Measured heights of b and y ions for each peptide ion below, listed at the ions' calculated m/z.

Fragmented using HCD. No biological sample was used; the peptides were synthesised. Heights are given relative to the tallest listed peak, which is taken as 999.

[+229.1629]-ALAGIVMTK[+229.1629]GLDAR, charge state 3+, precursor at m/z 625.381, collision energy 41
175.119: 220 <y1>;
246.156: 999 <y2>;
301.207: 270 <b1>;
361.183: 20 <y3>;
414.291: 180 <b2>;
474.267: 10 <y4>;
485.328: 120 <b3>;
495.301: 10 <y7^2>;
531.289: 50 <y5>;
542.350: 320 <b4>;
560.821: 20 <y8^2>;
610.355: 40 <y9^2>;
655.434: 250 <b5>;
666.897: 20 <y10^2>;
672.428: 40 <b9^2>;
695.408: 40 <y11^2>;
700.939: 60 <b10^2>;
730.926: 60 <y12^2>;
754.502: 140 <b6>;
757.481: 20 <b11^2>;
787.469: 50 <y13^2>;
814.994: 190 <b12^2>;
850.513: 50 <b13^2>;
885.543: 50 <b7>;
888.546: 20 <y6>;
986.591: 30 <b8>;
989.594: 40 <y7>;
1120.635: 40 <y8>;
1219.703: 50 <y9>;
1332.787: 10 <y10>;
1389.809: 30 <y11>;
1460.846: 20 <y12>

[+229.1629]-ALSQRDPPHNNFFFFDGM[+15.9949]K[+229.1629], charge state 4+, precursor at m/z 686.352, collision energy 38
262.159: 20 <y2^2>;
290.670: 30 <y3^2>;
301.207: 30 <b1>;
376.276: 300 <y1>;
393.245: 40 <b5^2>;
411.230: 120 <b9^3>;
414.291: 30 <b2>;
421.718: 20 <y5^2>;
449.244: 400 <b10^3>;
450.759: 989 <b6^2>;
487.258: 999 <b11^3>;
499.285: 140 <b7^2>;
501.323: 20 <b3>;
523.311: 50 <y2>;
536.281: 420 <b12^3>;
547.811: 80 <b8^2>;
580.333: 220 <y3>;
585.304: 70 <b13^3>;
616.341: 250 <b9^2>;
629.382: 10 <b4>;
673.362: 100 <b10^2>;
695.360: 200 <y4>;
730.384: 180 <b11^2>;
803.918: 140 <b12^2>;
842.428: 100 <y5>;
877.452: 130 <b13^2>;
900.510: 110 <b6>;
950.986: 30 <b14^2>;
989.496: 50 <y6>;
1136.565: 20 <y7>

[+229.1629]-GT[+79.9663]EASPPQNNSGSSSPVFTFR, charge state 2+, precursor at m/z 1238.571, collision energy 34
175.119: 340 <y1>;
287.192: 190 <b1>;
322.187: 130 <y2>;
423.235: 170 <y3>;
468.206: 300 <b2>;
570.303: 569 <y4>;
597.248: 280 <b3>;
668.285: 270 <b4>;
755.317: 210 <b5>;
766.425: 310 <y6>;
812.889: 70 <y15^2>;
853.457: 170 <y7>;
861.416: 689 <y16^2>;
940.489: 120 <y8>;
1084.542: 200 <y10>;
1171.574: 300 <y11>;
1399.660: 140 <y13>;
1624.771: 240 <y15>;
1721.824: 999 <y16>;
1808.856: 210 <y17>;
1879.893: 120 <y18>

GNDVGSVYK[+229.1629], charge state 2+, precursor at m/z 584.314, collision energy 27
172.072: 70 <b2>;
287.099: 569 <b3>;
376.276: 290 <y1>;
386.167: 150 <b4>;
441.268: 40 <y6^2>;
443.188: 50 <b5>;
498.782: 20 <y7^2>;
530.221: 50 <b6>;
539.339: 999 <y2>;
629.289: 60 <b7>;
638.407: 260 <y3>;
725.440: 200 <y4>;
782.461: 819 <y5>;
881.529: 50 <y6>;
996.556: 30 <y7>

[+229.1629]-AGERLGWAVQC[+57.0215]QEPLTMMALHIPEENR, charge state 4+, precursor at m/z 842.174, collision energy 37
175.119: 170 <y1>;
289.162: 150 <y2>;
301.207: 50 <b1>;
322.190: 40 <b4^2>;
418.204: 40 <y3>;
447.725: 40 <y7^2>;
500.282: 20 <b7^2>;
535.801: 70 <b8^2>;
585.335: 180 <b9^2>;
605.306: 30 <y10^2>;
644.300: 849 <y5>;
649.364: 250 <b10^2>;
721.350: 20 <y12^2>;
729.380: 130 <b11^2>;
757.384: 320 <y6>;
793.409: 230 <b12^2>;
826.418: 60 <y14^2>;
857.930: 999 <b13^2>;
894.443: 390 <y7>;
906.457: 80 <b14^2>;
962.999: 160 <b15^2>;
1007.527: 160 <y8>;
1013.523: 290 <b16^2>;
1078.564: 130 <y9>;
1079.043: 170 <b17^2>;
1144.563: 190 <b18^2>;
1180.082: 210 <b19^2>;
1209.604: 70 <y10>;
1236.624: 70 <b20^2>;
1297.721: 50 <b10>;
1441.693: 50 <y12>

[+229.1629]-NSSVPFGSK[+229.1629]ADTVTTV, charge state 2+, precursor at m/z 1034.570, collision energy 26
344.213: 70 <b1>;
431.245: 60 <b2>;
518.277: 100 <b3>;
617.346: 709 <b4>;
681.893: 110 <b9^2>;
717.411: 110 <b10^2>;
726.401: 30 <y12^2>;
774.925: 999 <b11^2>;
825.449: 150 <b12^2>;
861.467: 90 <b6>;
874.983: 639 <b13^2>;
925.507: 380 <b14^2>;
976.030: 320 <b15^2>;
1207.673: 60 <y10>;
1451.794: 250 <y12>

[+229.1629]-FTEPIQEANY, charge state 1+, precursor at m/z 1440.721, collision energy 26
377.239: 110 <b1>;
478.286: 130 <b2>;
607.329: 999 <b3>;
624.262: 50 <y5>;
704.382: 120 <b4>;
817.466: 619 <b5>;
834.399: 380 <y7>;
945.524: 579 <b6>;
963.442: 50 <y8>;
1064.490: 60 <y9>;
1074.567: 959 <b7>;
1145.604: 719 <b8>;
1259.647: 659 <b9>

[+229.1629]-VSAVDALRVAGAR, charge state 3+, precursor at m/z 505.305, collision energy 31
175.119: 120 <y1>;
303.178: 30 <y3>;
329.239: 50 <b1>;
374.215: 70 <y4>;
407.256: 999 <y8^2>;
416.271: 20 <b2>;
464.770: 20 <y9^2>;
473.283: 80 <y5>;
487.308: 100 <b3>;
521.316: 60 <b8^2>;
549.823: 10 <y11^2>;
570.851: 20 <b9^2>;
586.376: 50 <b4>;
593.339: 100 <y12^2>;
606.369: 30 <b10^2>;
634.880: 60 <b11^2>;
670.398: 150 <b12^2>;
701.403: 420 <b5>;
772.440: 80 <b6>;
885.524: 10 <b7>

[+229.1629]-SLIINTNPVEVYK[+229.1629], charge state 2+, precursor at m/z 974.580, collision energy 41
317.202: 689 <b1>;
376.276: 350 <y1>;
430.286: 999 <b2>;
539.339: 320 <y2>;
543.370: 729 <b3>;
638.407: 160 <y3>;
656.454: 270 <b4>;
767.450: 130 <y4>;
770.497: 210 <b5>;
866.518: 30 <y5>;
871.545: 70 <b6>;
963.571: 160 <y6>;
985.588: 110 <b7>;
1077.614: 30 <y7>;
1181.709: 10 <b9>;
1292.705: 10 <y9>

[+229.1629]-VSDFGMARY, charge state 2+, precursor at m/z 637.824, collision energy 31
182.081: 50 <y1>;
329.239: 210 <b1>;
338.182: 20 <y2>;
409.219: 20 <y3>;
416.271: 50 <b2>;
531.298: 999 <b3>;
547.287: 320 <b8^2>;
597.281: 50 <y5>;
678.366: 80 <b4>;
735.387: 380 <b5>;
744.350: 929 <y6>;
859.377: 50 <y7>;
866.428: 260 <b6>;
937.465: 140 <b7>;
946.409: 270 <y8>

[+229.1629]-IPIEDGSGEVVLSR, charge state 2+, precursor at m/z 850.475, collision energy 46
175.119: 899 <y1>;
262.151: 280 <y2>;
343.254: 999 <b1>;
375.235: 180 <y3>;
440.307: 90 <b2>;
474.303: 190 <y4>;
553.391: 220 <b3>;
573.372: 360 <y5>;
682.434: 120 <b4>;
702.414: 40 <y6>;
759.436: 100 <y7>;
797.461: 120 <b5>;
846.468: 60 <y8>;
854.482: 60 <b6>;
903.489: 889 <y9>;
941.514: 40 <b7>;
998.536: 90 <b8>;
1018.516: 140 <y10>;
1127.578: 130 <b9>;
1147.559: 100 <y11>;
1260.643: 40 <y12>;
1357.696: 160 <y13>

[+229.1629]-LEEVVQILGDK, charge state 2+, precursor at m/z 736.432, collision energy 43
147.113: 270 <y1>;
262.140: 210 <y2>;
319.161: 380 <y3>;
343.254: 180 <b1>;
432.245: 200 <y4>;
472.297: 190 <b2>;
545.329: 30 <y5>;
601.339: 789 <b3>;
700.408: 999 <b4>;
799.476: 549 <b5>;
927.535: 390 <b6>;
1040.619: 30 <b7>